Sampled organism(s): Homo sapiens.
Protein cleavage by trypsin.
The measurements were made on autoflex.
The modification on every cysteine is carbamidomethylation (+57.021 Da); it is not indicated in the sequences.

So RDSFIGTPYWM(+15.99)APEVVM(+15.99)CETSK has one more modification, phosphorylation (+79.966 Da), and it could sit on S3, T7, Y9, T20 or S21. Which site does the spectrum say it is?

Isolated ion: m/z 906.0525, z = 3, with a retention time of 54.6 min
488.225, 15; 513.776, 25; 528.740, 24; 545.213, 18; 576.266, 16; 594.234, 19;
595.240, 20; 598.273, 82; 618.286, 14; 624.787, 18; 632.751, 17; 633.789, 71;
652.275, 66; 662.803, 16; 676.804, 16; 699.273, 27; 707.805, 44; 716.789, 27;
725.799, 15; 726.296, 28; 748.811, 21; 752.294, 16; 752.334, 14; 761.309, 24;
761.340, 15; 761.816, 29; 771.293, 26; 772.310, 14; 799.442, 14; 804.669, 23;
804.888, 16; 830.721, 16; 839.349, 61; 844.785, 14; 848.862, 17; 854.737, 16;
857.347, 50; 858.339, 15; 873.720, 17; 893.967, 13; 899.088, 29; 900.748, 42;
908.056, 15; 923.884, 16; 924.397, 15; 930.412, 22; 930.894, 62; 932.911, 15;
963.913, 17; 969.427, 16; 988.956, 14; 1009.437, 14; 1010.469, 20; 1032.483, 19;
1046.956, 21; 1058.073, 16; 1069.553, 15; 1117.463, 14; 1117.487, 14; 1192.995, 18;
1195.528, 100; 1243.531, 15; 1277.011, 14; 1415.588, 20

The modification must be on S3, not on T7, to fit b5 at 699.273 and y17++ at 1009.437. b5 at 699.273, b7 at 857.347 and y15++ at 930.412 will fit S3 but will not fit Y9. The evidence from y10++ at 598.273, y11++ at 633.789 and y10 at 1195.528 fits S3 and not T20. The site is S3, that is, RDS(+79.97)FIGTPYWM(+15.99)APEVVM(+15.99)CETSK.

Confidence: 95%
Labelled peaks:
m/z 488.23: b4-H3PO4
m/z 594.23: int PYWM(+15.99)
m/z 598.27: y10++
m/z 624.79: y11-H2O++
m/z 633.79: y11++
m/z 652.28: b10++
m/z 676.80: b11-H3PO4++
m/z 699.27: b5
m/z 716.79: b11-H2O++
m/z 725.80: b11++
m/z 752.29: b12-H2O++
m/z 761.31: b12++
m/z 761.82: b12++ isotope
m/z 771.29: y6
m/z 839.35: b7-H2O
m/z 857.35: b7
m/z 923.88: b15++
m/z 930.41: y15++
m/z 969.43: y8
m/z 1009.44: y17++
m/z 1046.96: b17++
m/z 1117.46: b9
m/z 1193.00: b20-H3PO4++
m/z 1195.53: y10
m/z 1277.01: b21-NH3++